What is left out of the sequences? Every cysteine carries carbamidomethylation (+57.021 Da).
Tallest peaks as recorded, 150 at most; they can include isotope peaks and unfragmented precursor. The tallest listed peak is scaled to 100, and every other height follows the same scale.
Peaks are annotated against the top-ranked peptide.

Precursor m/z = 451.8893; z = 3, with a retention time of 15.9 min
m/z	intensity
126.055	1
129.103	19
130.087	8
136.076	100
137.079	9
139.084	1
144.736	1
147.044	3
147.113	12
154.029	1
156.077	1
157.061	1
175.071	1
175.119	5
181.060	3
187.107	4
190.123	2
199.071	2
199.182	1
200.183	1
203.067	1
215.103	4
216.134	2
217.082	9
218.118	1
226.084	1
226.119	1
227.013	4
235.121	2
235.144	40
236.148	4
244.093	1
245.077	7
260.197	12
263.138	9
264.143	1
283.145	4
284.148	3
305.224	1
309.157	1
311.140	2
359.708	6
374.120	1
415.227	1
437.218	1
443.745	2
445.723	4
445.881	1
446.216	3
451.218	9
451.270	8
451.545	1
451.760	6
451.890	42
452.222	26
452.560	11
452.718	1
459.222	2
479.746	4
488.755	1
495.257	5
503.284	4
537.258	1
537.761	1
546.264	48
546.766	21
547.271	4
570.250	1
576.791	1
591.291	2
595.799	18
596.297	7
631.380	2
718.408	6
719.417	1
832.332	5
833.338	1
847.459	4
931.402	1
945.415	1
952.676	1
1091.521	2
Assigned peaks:
- 136.076: immonium Y
- 546.264: y9++
- 451.890: parent+++
- 235.144: a2
- 452.222: parent+++ isotope
- 546.766: y9++ isotope
- 129.103: y1-H2O
- 595.799: y10++
- 147.113: y1
- 260.197: y2
- 452.560: parent+++ 2nd isotope
- 137.079: immonium Y isotope
- 217.082: int(ES)
- 263.138: b2
- 130.087: y1-NH3
- 596.297: y10++ isotope
- 245.077: int(DE)
- 718.408: y6
- 359.708: y6++
- 503.284: y4
- 847.459: y7
- 479.746: y8-H2O++
- 547.271: y9++ 2nd isotope
- 215.103: int(VD)
- 236.148: a2 isotope
- 187.107: int(VD-CO)
- 446.216: parent-NH3+++
- 199.071: int(ES-H2O)
- 216.134: int(SK)
- 1091.521: y9
- 631.380: y5
- 459.222: int(ESKN)
- 244.093: int(NE)
- 537.761: y9-NH3++
- 537.258: y9-H2O++
- 374.120: int(DEE)
- 415.227: y7-H2O++
- 488.755: y8++
- 719.417: y6 isotope
- 445.881: parent-H2O+++
- 264.143: b2 isotope
- 226.084: int(NE-H2O)
Best hit: YVDEESKNEIK
Certainty: 99%
Modified residues: none
Molecular formula: C58H92N14O23
Calculated monoisotopic mass: 1352.6460 Da
Precursor error: +0.1 ppm
Intensity explained: 83%
Bond coverage: 9 of 10

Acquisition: organism=Dictyostelium discoideum. Experimental condition: strain: AX3; genotype: wild type; treatment: immunoprecipitation with anti-O-Ser-fucose antibody; extract: anti-FOS immunoprecipitate. Digested with trypsin. Instrument used: Q Exactive Plus. Fragmentation used: HCD.